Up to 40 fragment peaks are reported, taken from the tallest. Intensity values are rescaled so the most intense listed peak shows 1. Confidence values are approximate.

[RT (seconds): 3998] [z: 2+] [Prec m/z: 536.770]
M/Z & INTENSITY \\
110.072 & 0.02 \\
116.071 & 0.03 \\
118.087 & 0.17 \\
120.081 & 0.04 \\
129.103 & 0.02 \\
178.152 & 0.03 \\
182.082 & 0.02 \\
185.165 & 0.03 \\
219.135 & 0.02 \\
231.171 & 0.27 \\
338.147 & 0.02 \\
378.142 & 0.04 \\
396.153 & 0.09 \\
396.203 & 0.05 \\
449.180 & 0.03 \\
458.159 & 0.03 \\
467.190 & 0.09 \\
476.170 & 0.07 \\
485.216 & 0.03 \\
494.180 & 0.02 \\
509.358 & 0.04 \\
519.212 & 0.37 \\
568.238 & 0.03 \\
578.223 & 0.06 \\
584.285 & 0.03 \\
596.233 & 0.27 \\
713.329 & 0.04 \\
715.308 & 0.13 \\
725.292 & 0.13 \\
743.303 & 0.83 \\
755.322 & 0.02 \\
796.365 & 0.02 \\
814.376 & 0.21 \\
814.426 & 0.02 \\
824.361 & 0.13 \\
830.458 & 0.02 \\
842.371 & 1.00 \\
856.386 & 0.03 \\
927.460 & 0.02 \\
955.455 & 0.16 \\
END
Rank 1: EEHAEFVLV
Match confidence: confident, 99%
Mods: none
Chemical formula: C49H73N11O16
Calculated monoisotopic mass: 1071.5237 Da
Residues whose order the peaks leave open: E1-H3
Fragment ions: 118.087 y(1), 231.171 y(2), 396.153 b(3), 467.190 b(4), 596.233 b(5), 743.303 b(6), 842.371 b(7), 955.455 b(8), 378.142 b(3)-H2O, 449.180 b(4)-H2O, 578.223 b(5)-H2O, 725.292 b(6)-H2O, 824.361 b(7)-H2O, 568.238 a(5), 715.308 a(6), 814.376 a(7), 927.460 a(8), 338.147 internal-EHA, 485.216 internal-HAEF, 110.072 imm. H, 120.081 imm. F

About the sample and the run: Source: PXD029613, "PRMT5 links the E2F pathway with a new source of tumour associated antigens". Source species: Homo sapiens. The peptides were not produced by a protease digestion step. Note that the instrument was Orbitrap Fusion Lumos.